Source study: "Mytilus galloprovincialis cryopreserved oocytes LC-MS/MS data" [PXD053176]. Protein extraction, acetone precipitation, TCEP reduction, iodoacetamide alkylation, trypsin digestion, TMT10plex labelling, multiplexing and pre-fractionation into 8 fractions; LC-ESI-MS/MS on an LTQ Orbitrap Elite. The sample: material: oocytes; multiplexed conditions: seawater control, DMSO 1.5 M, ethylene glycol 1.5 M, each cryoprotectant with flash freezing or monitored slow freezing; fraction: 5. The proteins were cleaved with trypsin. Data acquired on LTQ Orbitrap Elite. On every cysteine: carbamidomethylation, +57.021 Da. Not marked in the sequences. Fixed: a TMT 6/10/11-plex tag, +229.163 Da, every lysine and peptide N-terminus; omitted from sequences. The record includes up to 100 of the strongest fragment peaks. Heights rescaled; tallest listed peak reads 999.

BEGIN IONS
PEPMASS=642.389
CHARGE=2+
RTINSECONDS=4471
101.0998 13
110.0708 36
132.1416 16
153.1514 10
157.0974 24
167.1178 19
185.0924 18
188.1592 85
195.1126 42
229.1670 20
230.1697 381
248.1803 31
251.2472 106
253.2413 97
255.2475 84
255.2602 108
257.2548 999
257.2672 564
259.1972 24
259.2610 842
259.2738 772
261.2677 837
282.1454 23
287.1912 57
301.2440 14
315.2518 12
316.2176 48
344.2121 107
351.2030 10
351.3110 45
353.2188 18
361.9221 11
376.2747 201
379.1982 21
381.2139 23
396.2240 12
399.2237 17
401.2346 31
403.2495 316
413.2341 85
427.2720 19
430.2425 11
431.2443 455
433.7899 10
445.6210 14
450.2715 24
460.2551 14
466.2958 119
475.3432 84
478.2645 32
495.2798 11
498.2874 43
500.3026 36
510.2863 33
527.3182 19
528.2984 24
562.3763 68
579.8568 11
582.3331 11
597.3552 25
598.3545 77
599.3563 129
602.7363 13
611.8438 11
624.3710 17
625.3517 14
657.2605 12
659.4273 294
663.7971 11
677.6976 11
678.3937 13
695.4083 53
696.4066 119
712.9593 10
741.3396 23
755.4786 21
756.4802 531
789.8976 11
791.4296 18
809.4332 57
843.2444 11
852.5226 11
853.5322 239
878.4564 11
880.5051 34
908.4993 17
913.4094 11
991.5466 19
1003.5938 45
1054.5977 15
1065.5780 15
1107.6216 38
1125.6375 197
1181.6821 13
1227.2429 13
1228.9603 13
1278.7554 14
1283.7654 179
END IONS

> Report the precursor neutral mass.
First m/z − 1.00728, then × 2: 1282.763 Da.

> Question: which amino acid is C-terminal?
That is lysine (K).

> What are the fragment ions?
y1 376.2747 | y2 475.3432 | y3 562.3763 | y4 659.4273 | y5 756.4802 | y6 853.5322 | y6++ 427.2720 | b1 287.1912 | b2 344.2121 | b3 431.2443 | b4 528.2984 | b5 625.3517 | b7 809.4332 | b8 908.4993 | b3-H2O 413.2341 | b4-H2O 510.2863 | b7-H2O 791.4296 | a1 259.1972 | a2 316.2176 | a3 403.2495 | a4 500.3026 | a5 597.3552 | a8 880.5051 | prec 1283.7654 | internal-SPP 282.1454 | internal-SPPP 379.1982 | internal-PPSV 381.2139 | internal-PPPSV 478.2645 | intact tag 230.1697

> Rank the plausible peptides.
GGSPPPSVK, probability 0.99

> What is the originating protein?
Ig-like domain-containing protein (MGAL_10B075943, A0A8B6EV46), residues 57 to 65.

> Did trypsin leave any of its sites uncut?
Missed cleavages: none.